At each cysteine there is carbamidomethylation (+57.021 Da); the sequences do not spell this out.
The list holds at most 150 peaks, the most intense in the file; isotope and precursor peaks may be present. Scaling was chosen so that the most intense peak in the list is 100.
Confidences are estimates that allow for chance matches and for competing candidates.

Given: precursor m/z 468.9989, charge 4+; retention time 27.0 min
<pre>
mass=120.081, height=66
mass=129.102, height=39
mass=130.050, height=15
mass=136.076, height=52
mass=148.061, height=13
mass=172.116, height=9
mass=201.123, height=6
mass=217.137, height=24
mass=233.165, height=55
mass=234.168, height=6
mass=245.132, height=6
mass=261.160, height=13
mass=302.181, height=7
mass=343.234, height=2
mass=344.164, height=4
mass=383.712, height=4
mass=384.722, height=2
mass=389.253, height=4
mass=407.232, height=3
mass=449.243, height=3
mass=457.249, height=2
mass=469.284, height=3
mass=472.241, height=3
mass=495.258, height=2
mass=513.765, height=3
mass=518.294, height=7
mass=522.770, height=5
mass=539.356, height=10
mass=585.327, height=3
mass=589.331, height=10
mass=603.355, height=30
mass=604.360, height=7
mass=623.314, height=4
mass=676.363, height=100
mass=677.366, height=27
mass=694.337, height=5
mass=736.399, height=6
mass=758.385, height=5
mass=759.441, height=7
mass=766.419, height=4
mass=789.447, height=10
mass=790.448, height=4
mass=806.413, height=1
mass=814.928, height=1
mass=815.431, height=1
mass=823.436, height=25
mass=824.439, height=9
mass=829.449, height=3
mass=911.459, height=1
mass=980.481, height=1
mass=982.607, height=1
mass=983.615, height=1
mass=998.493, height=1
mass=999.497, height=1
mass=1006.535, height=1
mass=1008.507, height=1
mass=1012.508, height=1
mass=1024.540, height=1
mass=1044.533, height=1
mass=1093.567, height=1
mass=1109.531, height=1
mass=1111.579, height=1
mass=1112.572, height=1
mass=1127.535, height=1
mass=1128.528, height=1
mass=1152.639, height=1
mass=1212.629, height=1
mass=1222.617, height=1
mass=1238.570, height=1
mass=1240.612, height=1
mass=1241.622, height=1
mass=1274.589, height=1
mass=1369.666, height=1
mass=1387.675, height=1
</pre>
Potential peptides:
  MILKIDDIRKPGESEE 90%
Mods: none
Elemental formula: C80H137N21O28S
Mass error: +0.1 ppm
Matched intensity: 13%
Cleavages seen: 6 of 15
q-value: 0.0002
Source protein: T-complex protein 1 subunit epsilon (CCT5, P48643)
Precursor neutral mass: 1871.966 Da
Fragment assignments:
ion	m/z
y1-H2O	130.05
y1	148.06
a2	217.14
b2	245.13
y9-H2O(2+)	513.77
y9(2+)	522.77
y12(2+)	694.34
y13(2+)	758.39
y14-NH3(2+)	806.41
y14(2+)	814.93
y14(2+) isotope	815.43
b7	829.45
y9	1044.53
y11	1274.59
y12-H2O	1369.67
y12	1387.68

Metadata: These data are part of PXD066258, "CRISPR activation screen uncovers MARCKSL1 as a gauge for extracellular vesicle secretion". Taxon: Homo sapiens. Proteolysis was carried out with trypsin. Fragmentation was done with HCD.